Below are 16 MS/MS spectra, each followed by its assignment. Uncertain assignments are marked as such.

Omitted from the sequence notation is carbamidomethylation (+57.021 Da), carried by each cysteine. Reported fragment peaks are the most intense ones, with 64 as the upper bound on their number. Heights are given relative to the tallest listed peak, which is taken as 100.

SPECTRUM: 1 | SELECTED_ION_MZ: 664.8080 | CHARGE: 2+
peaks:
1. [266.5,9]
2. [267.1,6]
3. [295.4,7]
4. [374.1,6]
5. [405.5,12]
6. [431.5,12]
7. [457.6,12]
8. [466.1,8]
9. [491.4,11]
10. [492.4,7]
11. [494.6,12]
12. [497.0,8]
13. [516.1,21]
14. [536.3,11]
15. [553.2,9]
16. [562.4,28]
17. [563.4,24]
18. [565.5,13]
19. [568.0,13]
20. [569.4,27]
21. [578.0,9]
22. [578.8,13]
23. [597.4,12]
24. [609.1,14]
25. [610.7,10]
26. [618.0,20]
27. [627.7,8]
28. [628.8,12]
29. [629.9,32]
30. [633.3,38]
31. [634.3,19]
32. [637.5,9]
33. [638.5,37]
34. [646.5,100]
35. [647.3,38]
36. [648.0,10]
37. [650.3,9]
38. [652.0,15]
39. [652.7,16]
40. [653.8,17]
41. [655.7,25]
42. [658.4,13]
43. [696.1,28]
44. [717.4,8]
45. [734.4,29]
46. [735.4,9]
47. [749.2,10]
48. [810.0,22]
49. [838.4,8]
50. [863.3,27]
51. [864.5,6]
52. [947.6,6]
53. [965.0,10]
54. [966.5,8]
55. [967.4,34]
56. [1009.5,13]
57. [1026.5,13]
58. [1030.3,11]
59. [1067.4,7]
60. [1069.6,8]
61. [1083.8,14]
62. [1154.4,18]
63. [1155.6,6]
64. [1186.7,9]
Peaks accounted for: y4 at 491.4 | y5 at 562.4 | y6 at 633.3 | y7 at 734.4 | y8 at 863.3 | y9 at 1026.5 | b4 at 466.1 | b6 at 696.1 | b8 at 838.4 | b9 at 966.5 | b10 at 1067.4 | y7-NH3 at 717.4 | b7-H2O at 749.2 | y10^2 or b5-NH3 at 578.0 | y10 or b11 at 1154.4 | parent-H2O^2 at 655.7 | y6 13C at 634.3 | y7 13C at 735.4
Proposed peptides:
1) SSQYETAAQTSR	very strong
Monoisotopic mass: 1327.6004 Da

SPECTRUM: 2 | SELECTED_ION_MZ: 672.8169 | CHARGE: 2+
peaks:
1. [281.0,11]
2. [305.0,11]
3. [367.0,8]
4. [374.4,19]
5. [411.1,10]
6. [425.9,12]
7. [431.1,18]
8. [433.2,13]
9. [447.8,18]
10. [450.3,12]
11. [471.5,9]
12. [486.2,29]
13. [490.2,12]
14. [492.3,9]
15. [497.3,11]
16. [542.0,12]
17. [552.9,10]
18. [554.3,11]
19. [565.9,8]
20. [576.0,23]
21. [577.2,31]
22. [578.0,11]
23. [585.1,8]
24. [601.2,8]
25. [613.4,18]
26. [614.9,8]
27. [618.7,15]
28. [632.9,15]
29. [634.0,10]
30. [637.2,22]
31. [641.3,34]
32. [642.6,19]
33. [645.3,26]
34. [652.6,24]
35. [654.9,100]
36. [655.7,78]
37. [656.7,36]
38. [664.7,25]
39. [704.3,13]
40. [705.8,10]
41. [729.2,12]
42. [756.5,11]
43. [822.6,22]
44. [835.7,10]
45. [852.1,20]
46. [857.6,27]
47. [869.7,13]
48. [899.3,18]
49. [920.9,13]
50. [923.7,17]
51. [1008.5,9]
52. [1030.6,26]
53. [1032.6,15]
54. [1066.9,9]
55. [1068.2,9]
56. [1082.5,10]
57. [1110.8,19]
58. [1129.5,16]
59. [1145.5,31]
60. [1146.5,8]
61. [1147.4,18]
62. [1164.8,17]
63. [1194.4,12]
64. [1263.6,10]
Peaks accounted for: y7 at 704.3 | y9 at 1030.6 | y10 at 1145.5 | b5 at 641.3 | y10 13C at 1146.5
Proposed peptides:
1) AQDYYKPGSMGK	strong
Monoisotopic mass: 1343.6180 Da

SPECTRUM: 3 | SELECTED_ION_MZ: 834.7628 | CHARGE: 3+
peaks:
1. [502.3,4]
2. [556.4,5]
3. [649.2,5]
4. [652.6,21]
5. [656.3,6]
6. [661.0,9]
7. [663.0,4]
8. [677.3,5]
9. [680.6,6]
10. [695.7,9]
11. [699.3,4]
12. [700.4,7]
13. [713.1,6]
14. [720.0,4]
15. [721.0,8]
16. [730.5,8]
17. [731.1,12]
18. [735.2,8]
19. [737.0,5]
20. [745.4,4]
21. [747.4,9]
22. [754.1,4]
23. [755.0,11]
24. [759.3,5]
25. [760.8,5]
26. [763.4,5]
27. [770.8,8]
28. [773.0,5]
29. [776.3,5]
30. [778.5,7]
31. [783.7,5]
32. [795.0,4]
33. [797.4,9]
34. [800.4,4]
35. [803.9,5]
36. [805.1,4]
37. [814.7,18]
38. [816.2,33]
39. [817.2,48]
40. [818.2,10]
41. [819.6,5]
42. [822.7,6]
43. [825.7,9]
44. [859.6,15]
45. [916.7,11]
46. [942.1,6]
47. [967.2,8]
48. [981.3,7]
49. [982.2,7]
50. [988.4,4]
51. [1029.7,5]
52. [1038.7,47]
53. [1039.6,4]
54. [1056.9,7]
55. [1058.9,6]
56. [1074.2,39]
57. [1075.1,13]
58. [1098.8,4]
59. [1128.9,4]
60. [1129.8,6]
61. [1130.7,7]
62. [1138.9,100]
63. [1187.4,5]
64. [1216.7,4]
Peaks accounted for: y7 at 649.2 | y12 at 1216.7 | y13^2 at 652.6 | y17^2 at 859.6 | y18^2 at 916.7 | y20^2 at 1038.7 | y21^2 at 1074.2 | y22^2 at 1138.9 | y23^3 at 797.4 | b15^2 at 814.7
Proposed peptides:
1) LLEADENPFAVSIDNKPTVSASGK	strong
Monoisotopic mass: 2501.2649 Da

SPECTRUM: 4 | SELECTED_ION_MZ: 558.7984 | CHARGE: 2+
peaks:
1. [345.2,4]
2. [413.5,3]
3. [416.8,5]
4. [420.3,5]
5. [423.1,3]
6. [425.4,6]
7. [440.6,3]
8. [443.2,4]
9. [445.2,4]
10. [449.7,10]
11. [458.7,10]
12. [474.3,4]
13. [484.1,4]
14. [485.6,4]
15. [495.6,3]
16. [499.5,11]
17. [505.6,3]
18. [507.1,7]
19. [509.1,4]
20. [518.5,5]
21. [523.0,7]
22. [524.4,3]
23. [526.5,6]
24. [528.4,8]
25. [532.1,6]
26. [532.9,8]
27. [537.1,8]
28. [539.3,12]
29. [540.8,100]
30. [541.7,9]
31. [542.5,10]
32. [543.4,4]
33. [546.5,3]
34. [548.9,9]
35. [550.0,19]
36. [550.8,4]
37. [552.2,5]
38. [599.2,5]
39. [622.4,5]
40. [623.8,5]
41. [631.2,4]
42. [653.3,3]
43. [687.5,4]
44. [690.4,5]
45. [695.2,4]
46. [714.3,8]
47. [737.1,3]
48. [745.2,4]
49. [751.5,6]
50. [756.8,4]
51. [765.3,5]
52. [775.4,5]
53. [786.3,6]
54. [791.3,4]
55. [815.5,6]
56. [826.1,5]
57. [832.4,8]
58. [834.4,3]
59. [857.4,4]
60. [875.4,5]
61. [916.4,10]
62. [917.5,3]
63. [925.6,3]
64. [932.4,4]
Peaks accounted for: -
Proposed peptides: not identified

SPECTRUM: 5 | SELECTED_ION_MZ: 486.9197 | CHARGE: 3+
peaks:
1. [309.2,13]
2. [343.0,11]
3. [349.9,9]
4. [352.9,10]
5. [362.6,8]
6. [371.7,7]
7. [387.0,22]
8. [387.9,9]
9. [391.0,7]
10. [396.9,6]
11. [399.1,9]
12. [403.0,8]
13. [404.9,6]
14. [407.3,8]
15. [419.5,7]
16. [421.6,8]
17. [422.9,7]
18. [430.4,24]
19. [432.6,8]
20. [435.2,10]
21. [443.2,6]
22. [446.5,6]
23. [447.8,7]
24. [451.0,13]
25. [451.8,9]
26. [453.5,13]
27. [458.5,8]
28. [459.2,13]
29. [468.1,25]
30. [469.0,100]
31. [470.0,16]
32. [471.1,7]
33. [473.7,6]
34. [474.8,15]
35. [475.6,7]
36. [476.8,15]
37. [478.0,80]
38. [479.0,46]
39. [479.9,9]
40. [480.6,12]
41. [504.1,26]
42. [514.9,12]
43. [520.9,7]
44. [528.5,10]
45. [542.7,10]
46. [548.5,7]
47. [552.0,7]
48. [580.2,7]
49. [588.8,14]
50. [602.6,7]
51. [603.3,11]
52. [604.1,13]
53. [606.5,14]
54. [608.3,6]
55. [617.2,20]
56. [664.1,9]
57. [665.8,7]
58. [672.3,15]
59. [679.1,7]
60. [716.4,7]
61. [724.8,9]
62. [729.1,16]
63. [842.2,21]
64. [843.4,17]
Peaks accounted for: -
Proposed peptides: not identified

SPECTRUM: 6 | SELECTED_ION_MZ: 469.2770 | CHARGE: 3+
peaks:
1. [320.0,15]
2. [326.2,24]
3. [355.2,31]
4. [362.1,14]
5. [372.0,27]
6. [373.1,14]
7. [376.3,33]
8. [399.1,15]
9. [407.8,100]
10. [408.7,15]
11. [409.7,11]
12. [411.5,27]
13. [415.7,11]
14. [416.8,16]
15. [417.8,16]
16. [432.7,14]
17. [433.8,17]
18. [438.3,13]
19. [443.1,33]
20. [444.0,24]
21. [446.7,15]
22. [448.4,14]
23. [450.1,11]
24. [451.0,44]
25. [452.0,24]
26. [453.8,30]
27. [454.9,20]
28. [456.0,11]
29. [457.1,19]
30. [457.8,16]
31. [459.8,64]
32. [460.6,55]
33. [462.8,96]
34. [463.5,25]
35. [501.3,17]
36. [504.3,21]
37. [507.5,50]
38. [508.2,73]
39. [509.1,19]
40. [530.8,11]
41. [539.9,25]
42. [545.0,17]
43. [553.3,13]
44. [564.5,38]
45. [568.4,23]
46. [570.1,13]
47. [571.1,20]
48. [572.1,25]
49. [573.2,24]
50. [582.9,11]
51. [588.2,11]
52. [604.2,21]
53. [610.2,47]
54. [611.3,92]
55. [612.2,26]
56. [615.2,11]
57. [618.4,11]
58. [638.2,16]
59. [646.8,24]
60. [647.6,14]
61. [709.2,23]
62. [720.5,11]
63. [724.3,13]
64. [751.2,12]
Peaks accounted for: -
Proposed peptides: no peptide assigned

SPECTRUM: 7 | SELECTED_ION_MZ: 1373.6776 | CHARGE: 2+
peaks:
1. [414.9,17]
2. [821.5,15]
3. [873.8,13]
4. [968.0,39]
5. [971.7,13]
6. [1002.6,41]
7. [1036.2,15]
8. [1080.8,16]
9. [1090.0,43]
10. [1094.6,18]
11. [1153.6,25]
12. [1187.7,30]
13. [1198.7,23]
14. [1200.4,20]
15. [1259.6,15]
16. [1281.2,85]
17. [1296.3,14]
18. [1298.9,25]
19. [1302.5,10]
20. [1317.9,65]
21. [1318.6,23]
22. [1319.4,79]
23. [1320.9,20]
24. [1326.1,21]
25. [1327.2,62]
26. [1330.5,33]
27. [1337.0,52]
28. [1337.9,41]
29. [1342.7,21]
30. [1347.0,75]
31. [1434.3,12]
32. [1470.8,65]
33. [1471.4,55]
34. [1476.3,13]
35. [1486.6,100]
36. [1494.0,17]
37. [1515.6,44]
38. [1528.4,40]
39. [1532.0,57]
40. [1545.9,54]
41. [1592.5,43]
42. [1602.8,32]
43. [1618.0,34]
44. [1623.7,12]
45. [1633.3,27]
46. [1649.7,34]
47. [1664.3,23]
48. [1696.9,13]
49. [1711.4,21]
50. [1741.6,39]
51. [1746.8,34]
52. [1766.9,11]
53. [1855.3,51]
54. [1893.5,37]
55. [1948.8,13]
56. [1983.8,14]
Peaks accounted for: -
Proposed peptides: unassigned

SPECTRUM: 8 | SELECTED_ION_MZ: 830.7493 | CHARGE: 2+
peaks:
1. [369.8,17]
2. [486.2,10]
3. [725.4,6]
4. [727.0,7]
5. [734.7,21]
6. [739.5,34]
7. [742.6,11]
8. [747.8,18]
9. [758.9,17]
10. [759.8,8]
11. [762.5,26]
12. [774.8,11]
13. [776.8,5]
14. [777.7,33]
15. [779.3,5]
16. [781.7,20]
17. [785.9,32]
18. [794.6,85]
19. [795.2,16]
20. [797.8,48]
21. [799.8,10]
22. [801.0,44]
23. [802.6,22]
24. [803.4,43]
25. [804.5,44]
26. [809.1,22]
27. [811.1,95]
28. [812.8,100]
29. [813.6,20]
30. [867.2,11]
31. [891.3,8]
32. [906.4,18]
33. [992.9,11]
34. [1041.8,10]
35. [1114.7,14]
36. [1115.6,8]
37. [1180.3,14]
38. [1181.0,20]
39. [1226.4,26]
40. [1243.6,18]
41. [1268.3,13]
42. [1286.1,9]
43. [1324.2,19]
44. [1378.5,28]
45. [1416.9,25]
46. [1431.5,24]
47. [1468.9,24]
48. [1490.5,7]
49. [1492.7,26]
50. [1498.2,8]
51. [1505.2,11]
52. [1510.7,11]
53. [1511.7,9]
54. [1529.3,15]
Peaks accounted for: -
Proposed peptides: no confident match

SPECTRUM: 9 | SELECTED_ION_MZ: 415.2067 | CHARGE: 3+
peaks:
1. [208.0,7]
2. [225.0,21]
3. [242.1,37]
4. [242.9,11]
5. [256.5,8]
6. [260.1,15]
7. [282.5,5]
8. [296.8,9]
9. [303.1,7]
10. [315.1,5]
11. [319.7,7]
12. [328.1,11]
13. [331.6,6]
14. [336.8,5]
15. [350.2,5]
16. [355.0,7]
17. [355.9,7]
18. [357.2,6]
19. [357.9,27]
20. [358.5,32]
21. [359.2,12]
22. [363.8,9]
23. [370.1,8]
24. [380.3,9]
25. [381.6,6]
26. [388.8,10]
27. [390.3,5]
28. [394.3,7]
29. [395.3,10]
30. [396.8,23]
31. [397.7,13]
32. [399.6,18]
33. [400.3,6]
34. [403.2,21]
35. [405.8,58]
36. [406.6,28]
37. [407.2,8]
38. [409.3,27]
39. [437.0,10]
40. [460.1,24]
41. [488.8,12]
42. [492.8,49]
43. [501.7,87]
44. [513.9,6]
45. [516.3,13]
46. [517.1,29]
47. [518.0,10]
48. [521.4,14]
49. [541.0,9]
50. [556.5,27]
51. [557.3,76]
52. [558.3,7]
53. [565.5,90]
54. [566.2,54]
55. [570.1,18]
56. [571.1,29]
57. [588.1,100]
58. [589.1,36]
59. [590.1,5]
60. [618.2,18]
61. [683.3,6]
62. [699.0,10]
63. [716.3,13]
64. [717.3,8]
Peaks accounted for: y8^2 at 501.7 | y9^2 at 566.2 | b2 at 242.1 | b5^2 at 328.1 | y6^2 or b6^2 at 363.8 | parent-H2O^3 at 409.3
Proposed peptides:
1) IQEFHAENQK	moderate

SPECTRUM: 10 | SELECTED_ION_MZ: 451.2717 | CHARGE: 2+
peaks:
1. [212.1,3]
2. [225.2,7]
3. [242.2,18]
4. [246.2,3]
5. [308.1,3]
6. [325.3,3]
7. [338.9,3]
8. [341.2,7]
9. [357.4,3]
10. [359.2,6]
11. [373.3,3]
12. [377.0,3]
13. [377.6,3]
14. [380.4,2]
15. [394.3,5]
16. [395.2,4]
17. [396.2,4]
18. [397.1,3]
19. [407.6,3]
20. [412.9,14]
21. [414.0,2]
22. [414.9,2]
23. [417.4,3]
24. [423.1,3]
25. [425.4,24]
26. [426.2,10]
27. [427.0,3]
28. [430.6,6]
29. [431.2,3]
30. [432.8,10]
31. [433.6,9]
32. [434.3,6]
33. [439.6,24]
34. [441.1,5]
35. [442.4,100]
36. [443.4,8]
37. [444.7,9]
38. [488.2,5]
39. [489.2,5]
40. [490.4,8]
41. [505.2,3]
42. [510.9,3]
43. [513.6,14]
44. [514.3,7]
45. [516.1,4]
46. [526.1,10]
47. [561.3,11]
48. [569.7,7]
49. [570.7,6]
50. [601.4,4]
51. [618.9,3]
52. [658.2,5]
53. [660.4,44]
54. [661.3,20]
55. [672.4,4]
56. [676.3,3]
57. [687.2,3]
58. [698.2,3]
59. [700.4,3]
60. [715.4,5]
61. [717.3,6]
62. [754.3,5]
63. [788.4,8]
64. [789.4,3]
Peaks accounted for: y4 at 490.4 | y5 at 561.3 | y6 at 660.4 | y7 at 788.4 | b2 at 242.2 | b3 at 341.2 | y3-H2O at 359.2 | b2-NH3 at 225.2 | b4-H2O at 394.3 | parent-H2O^2 at 442.4 | y6 13C at 661.3 | y7 13C at 789.4
Proposed peptides:
1) IQVALTEK	moderate

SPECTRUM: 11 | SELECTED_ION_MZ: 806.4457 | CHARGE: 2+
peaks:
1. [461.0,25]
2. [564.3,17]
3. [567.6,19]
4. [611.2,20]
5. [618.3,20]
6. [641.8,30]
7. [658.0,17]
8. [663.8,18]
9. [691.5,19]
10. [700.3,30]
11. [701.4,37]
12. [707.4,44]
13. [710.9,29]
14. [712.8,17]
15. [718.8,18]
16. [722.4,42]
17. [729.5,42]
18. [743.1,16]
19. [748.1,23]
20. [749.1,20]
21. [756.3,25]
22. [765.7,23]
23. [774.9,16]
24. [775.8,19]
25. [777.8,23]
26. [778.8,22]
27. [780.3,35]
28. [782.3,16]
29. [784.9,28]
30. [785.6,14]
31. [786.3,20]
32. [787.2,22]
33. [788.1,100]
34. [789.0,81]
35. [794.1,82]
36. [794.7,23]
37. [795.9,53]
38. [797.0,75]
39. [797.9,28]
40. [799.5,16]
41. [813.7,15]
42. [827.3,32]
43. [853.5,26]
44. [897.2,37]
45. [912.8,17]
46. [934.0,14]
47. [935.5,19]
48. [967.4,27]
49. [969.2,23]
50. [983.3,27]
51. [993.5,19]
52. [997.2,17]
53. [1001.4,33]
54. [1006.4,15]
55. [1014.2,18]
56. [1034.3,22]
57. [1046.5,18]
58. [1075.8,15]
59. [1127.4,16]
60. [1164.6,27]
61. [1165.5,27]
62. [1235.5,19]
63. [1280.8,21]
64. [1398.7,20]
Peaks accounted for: -
Proposed peptides: not identified

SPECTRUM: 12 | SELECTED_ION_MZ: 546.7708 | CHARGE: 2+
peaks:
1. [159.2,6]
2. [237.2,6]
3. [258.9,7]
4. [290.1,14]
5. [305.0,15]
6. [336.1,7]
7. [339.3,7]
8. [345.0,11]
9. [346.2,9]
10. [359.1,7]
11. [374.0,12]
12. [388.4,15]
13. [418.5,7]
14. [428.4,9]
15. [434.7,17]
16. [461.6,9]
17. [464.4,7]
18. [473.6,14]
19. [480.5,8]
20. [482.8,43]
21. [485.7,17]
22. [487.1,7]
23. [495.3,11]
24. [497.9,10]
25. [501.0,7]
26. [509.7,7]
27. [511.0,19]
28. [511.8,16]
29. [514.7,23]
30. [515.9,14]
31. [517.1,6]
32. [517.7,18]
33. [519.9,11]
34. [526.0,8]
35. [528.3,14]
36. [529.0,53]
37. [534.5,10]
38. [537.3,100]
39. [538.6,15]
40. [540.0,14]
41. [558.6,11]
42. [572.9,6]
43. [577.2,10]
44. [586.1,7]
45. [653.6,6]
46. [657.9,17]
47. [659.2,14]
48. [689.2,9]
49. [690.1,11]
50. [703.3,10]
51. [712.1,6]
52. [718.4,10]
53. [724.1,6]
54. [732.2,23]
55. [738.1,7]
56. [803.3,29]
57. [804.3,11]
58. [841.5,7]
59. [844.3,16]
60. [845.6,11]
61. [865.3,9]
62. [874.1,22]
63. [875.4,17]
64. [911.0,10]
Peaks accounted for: y8 at 732.2 | y9 at 803.3 | b3 at 290.1 | b6 at 577.2 | b7 at 690.1 | b10 at 875.4 | parent-H2O^2 at 537.3
Proposed peptides:
1) M[+15.9949]AAASEIGGAAK	strong
Monoisotopic mass: 1091.5281 Da

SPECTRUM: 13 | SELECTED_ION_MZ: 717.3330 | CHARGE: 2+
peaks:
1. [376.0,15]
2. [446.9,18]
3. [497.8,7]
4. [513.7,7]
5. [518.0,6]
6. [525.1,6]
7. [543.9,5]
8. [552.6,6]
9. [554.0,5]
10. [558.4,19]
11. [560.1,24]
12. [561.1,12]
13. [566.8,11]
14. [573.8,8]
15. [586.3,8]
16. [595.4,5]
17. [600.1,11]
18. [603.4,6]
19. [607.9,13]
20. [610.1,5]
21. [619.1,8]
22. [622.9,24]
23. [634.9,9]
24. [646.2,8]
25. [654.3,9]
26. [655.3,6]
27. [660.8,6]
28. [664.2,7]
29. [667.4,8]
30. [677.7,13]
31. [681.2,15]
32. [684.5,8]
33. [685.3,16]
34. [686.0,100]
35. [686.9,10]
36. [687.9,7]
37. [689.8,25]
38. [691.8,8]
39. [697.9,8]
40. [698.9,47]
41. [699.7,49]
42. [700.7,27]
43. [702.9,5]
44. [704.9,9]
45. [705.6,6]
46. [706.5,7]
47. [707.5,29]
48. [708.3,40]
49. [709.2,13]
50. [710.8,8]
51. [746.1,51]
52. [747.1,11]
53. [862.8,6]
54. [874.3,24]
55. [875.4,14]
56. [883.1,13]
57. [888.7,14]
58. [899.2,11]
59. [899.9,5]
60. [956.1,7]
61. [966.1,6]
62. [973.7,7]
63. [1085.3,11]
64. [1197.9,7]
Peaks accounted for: y7 at 746.1 | y8 at 874.3 | y11^2 at 558.4 | y12^2 at 622.9 | b3 at 376.0 | b4 at 446.9 | b5 at 560.1 | b10 at 1085.3 | parent-H2O^2 at 708.3 | y7 13C at 747.1 | y8 13C at 875.4
Proposed peptides:
1) [+42.0106]-M[+15.9949]EGAIQPSNVSDK	weak

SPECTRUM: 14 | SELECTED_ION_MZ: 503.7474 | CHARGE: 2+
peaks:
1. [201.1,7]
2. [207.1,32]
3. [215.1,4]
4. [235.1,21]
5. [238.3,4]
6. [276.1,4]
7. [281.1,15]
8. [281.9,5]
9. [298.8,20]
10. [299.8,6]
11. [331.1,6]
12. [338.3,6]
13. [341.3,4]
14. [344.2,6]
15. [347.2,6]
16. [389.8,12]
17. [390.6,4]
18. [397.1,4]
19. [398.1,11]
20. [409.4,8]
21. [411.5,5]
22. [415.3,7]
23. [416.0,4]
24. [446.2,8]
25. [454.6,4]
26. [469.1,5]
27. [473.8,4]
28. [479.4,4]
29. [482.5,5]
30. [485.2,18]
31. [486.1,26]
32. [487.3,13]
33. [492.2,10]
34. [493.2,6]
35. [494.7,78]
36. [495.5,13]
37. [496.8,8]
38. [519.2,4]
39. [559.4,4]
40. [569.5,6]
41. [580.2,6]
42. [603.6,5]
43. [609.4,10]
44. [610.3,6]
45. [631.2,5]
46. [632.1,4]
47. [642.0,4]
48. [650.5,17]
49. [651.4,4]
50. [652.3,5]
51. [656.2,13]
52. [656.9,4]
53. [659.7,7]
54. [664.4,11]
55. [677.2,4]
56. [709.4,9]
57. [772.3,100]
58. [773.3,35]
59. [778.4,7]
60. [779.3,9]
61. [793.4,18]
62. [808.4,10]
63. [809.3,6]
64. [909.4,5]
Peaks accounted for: y2 at 276.1 | y3 at 347.2 | y4 at 446.2 | y5 at 609.4 | y6 at 772.3 | b2 at 235.1 | b3 at 398.1 | a2 at 207.1 | parent-H2O^2 at 494.7 | y6 13C at 773.3
Proposed peptides:
1) SFYYVAEK	moderate

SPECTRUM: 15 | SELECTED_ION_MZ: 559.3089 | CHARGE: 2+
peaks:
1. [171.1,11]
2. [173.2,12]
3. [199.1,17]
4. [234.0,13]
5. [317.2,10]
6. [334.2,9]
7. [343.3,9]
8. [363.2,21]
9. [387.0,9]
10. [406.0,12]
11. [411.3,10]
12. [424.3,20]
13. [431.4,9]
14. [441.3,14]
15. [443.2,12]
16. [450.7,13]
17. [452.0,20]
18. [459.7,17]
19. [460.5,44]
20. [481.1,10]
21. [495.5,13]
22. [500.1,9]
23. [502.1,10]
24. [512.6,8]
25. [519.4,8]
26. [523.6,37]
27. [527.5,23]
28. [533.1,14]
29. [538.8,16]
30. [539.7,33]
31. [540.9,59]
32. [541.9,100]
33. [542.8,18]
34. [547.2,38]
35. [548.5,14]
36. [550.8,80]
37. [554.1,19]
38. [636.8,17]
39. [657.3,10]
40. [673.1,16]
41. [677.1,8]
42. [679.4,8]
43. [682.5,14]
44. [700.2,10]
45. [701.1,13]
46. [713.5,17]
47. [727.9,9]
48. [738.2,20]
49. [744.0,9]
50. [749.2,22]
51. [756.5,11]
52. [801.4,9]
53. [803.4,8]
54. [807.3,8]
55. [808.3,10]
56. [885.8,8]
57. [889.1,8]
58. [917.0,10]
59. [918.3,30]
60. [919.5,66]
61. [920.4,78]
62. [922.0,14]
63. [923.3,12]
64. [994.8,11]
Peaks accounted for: -
Proposed peptides: unidentified

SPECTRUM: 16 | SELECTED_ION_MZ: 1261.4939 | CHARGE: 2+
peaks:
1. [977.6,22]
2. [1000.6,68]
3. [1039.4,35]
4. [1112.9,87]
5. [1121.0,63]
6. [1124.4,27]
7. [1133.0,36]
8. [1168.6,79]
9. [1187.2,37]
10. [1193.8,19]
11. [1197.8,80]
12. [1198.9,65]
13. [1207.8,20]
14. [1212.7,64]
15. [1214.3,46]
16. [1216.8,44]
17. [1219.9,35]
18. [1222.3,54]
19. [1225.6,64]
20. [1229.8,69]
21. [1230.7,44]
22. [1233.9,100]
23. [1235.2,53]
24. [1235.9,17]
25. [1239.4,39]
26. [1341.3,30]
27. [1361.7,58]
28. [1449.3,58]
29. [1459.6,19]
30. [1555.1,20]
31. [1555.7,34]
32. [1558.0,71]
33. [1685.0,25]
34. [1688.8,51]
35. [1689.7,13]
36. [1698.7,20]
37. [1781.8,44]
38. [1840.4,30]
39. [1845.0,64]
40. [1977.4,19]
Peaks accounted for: -
Proposed peptides: unidentified

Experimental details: organism=Ceratopteris richardii. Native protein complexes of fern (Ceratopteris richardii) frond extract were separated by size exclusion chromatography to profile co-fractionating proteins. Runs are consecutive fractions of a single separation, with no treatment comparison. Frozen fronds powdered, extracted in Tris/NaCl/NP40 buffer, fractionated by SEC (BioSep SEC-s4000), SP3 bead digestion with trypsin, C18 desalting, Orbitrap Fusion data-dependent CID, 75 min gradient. Proteins were digested with trypsin. The instrument used was Orbitrap Fusion. Expect fragment mass errors of up to 0.5 m/z.